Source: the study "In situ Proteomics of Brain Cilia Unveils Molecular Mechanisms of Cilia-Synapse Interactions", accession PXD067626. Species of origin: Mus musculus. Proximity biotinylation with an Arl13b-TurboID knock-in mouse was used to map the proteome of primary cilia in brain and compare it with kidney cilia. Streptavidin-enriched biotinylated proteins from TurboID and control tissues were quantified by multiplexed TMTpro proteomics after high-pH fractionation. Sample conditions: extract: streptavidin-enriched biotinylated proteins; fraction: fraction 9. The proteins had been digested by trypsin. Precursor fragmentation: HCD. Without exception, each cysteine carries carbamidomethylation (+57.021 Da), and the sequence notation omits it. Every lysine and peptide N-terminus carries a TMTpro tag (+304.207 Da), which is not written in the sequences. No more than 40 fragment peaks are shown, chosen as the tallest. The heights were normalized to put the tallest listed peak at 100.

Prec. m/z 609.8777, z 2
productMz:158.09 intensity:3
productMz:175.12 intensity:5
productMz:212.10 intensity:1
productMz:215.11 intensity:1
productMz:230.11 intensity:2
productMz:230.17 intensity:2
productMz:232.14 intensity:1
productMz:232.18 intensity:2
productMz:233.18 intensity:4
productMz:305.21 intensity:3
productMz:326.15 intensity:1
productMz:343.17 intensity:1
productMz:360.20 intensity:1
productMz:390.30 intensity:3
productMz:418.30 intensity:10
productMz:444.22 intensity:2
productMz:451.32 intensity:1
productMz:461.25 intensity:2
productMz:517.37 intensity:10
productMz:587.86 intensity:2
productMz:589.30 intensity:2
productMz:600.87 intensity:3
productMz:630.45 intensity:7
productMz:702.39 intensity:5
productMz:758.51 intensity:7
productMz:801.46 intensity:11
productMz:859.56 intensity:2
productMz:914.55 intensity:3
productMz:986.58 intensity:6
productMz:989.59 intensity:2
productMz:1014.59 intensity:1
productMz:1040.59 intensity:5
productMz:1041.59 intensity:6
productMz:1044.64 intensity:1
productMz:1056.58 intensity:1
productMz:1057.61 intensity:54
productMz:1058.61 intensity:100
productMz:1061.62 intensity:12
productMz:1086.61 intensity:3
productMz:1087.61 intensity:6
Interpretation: LVIQTQGR, probability 99%
Modifications: only the fixed ones
Molecular formula: C47[13C]7H96N14[15N]2O15
Monoisotopic mass: 1217.7417 Da
Error: -0.7 ppm
Matched intensity: 28%
Bond coverage: 7 of 7
From protein: Protein furry homolog (Fry, E9Q8I9)
Protein's organism: Mus musculus
Precursor neutral mass: 1217.741 Da
Order taken from the database: none
Fragment annotation: y1-NH3+ (158.09), y1+ (175.12), y2-NH3+ (215.11), y2+ (232.14), cleaved tag (305.21), y3-NH3+ (343.17), y3+ (360.20), a1+ (390.30), b1+ (418.30), y4-NH3+ (444.22), y4+ (461.25), b2+ (517.37), y5+ (589.30), precursor-H2O++ (600.87), b3+ (630.45), y6+ (702.39), b4+ (758.51), y7+ (801.46), b5+ (859.56), b7+ (1044.64)